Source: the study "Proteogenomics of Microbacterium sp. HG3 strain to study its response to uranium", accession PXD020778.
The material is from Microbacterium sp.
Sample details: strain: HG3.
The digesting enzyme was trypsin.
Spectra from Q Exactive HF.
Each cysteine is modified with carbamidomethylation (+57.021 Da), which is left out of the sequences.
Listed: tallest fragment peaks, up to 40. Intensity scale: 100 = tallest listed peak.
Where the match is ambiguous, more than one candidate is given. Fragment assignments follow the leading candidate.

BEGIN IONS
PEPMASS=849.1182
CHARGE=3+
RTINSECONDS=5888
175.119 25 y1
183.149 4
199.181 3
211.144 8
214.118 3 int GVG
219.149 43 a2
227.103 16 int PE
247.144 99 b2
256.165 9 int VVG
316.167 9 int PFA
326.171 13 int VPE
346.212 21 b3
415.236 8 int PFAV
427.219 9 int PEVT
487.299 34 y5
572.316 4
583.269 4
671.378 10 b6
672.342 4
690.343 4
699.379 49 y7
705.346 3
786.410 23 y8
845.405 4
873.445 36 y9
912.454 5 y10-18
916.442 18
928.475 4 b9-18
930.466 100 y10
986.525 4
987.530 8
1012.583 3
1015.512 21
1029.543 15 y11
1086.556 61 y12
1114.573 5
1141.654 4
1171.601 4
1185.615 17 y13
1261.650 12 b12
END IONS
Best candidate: VFVPEVTSSPFAVVGVGSSPDAAAVR
Confidence in the match: secure, 99%
Modified residues: none
Error: +4.1 ppm
Explained intensity: 86%
Bonds covered: 13 of 25
Precursor neutral mass: 2544.333 Da